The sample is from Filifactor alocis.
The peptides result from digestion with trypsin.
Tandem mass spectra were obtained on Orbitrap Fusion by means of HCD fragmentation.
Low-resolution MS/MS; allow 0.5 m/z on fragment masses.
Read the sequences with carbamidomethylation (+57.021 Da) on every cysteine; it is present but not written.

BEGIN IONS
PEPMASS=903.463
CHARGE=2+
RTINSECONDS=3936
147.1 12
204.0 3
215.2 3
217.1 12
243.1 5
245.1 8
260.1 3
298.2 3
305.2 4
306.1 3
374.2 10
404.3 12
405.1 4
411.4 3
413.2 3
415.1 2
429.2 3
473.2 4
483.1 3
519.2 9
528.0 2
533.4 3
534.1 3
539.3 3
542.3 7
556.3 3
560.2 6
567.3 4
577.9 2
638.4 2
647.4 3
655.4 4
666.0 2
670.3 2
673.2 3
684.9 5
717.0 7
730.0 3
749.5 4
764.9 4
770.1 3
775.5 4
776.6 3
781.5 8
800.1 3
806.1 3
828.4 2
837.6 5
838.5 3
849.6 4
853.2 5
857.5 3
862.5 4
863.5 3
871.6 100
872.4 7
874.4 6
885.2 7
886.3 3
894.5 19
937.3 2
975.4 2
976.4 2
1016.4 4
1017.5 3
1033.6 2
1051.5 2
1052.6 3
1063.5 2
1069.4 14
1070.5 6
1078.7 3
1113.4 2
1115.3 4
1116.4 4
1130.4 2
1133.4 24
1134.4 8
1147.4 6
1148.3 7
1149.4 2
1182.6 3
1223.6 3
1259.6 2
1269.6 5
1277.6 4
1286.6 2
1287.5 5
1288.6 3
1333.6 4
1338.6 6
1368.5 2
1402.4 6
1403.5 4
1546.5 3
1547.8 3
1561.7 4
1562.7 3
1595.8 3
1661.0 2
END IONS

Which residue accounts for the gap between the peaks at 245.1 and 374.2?
The peaks are 129.1 apart, matching glutamate (E) with residue mass 129.0.

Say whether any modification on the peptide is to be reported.
Yes, this peptide carries oxidation on M10.

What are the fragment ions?
147.1 [y1], 217.1 [a2], 245.1 [b2], 260.1 [y2], 374.2 [b3], 404.3 [y4], 405.1 [y4 13C], 473.2 [b4], 519.2 [y5], 542.3 [b5-18], 560.2 [b5], 655.4 [b6-18], 894.5 [p-18^2], 937.3 [y8], 1133.4 [y10], 1134.4 [y10 13C], 1269.6 [b11-18], 1287.5 [b11], 1288.6 [b11 13C], 1333.6 [y12], 1561.7 [y14], 1562.7 [y14 13C]

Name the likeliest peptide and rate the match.
MIEVSIPVRM(ox)DDGSLK
P(correct): 99%

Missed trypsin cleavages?
Missed after R9; count 1.

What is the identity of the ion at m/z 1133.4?
Peak m/z 1133.4 -> y10: the last 10 residues (PVRMDDGSLK), charge 1+.

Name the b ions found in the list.
b2, b3, b4, b5 and b11.